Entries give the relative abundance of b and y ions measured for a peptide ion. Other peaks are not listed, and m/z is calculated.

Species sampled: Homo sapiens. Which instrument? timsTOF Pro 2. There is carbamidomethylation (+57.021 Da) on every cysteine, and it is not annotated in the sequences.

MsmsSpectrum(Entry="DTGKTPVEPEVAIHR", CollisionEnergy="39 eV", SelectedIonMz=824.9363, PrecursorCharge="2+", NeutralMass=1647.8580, moz=np.array([402.198,496.299,503.246,595.367,699.367,821.463,950.505,1146.627]), abundance=np.array([107,226,999,290,322,505,129,612]), label=["b4","y4","b5","y5","b7","y7","y8","y10"])

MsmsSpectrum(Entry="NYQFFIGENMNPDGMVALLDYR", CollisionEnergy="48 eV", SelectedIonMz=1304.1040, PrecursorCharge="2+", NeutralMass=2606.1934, moz=np.array([338.182,406.172,453.209,553.241,566.293,679.377,700.309,750.414,813.393,870.414,999.457,1244.541,1249.625,1358.583,1363.667,1494.708,1570.663,1608.751]), abundance=np.array([999,329,434,579,513,500,565,131,131,579,302,131,263,539,276,539,368,131]), label=["y2","b3","y3","b4","y4","y5","b5","y6","b6","b7","b8","b10","y11","b11","y12","y13","b13","y14"])

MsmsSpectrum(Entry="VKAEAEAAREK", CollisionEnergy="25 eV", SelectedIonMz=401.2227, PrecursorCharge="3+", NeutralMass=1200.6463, moz=np.array([350.187,387.709,428.250,432.257,452.230,487.749,499.287,503.294,551.796,574.331,628.330,699.367,703.373,774.410,903.453,974.490]), abundance=np.array([294,289,399,399,404,347,243,912,294,999,64,64,883,855,370,64]), label=["b7++","y7++","b4","y3","y8++","y9++","b5","y4","y10++","y5","b6","b7","y6","y7","y8","y9"])

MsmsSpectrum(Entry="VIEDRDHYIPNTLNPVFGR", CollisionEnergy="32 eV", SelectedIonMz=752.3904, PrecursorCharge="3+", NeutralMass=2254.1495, moz=np.array([213.160,232.140,288.169,345.190,379.209,433.212,478.277,514.743,557.804,571.285,575.330,613.330,614.346,619.812,676.833,689.373,727.357,728.357,764.407,783.899,802.457,840.921,865.416,899.971,903.505,938.981,957.484,1017.548,1022.006,1028.480,1078.548,1114.600,1141.564,1227.684,1680.834]), abundance=np.array([132,73,178,132,121,474,23,944,999,812,422,105,107,148,87,119,71,135,94,194,178,91,105,84,135,144,153,52,82,89,139,271,265,91,25]), label=["b2","y2","y5++","y6++","y3","b7++","y4","b8++","y10++","b9++","y5","b5","y11++","b10++","b11++","y6","b12++","b6","y13++","b13++","y7","b14++","b7","y15++","y8","b16++","y16++","y9","y17++","b8","y18++","y10","b9","y11","b14"])

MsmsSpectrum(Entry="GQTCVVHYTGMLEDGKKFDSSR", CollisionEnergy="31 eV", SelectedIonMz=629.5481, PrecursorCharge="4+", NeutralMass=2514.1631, moz=np.array([349.183,434.238,462.749,464.210,520.262,584.783,611.278,641.325,735.356,739.373,785.880,867.412,867.468,924.490,935.941,985.475,1035.010,1039.517,1115.025,1469.705]), abundance=np.array([999,366,733,475,191,433,333,183,92,366,92,682,108,133,200,142,500,92,408,425]), label=["y3","y7++","y8++","y4","y9++","y10++","y5","y11++","y13++","y6","y14++","y15++","y7","y8","y16++","y17++","y18++","y9","y19++","y13"])